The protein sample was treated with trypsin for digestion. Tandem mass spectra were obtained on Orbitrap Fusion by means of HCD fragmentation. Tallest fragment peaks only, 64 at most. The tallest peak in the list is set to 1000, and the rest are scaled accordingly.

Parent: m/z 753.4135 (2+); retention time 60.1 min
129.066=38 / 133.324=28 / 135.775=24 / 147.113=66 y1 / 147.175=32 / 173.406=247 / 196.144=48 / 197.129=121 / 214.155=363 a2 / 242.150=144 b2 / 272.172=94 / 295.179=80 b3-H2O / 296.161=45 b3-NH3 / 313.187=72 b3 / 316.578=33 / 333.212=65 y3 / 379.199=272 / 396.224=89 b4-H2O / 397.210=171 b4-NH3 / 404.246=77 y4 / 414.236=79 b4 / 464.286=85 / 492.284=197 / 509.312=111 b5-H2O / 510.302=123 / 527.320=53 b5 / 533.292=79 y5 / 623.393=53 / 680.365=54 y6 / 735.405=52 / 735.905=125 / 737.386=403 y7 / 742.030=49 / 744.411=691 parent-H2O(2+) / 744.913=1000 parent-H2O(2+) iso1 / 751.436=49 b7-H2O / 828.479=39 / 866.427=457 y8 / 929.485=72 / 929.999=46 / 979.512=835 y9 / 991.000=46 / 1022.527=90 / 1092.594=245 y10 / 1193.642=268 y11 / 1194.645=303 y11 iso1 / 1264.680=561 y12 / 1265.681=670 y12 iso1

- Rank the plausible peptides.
  QIATILEGFEASVK (confident, 99%)

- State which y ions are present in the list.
  y1, y3, y4, y5, y6, y7, y8, y9, y10, y11 and y12.

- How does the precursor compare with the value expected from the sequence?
  Referenced to the computed m/z of 753.4141, the error is -0.8 ppm.

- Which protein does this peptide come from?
  (S)-3-amino-2-methylpropionate transaminase (davT1, A0A0D8FYL7), residues 402 to 415.

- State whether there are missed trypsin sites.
  No, none.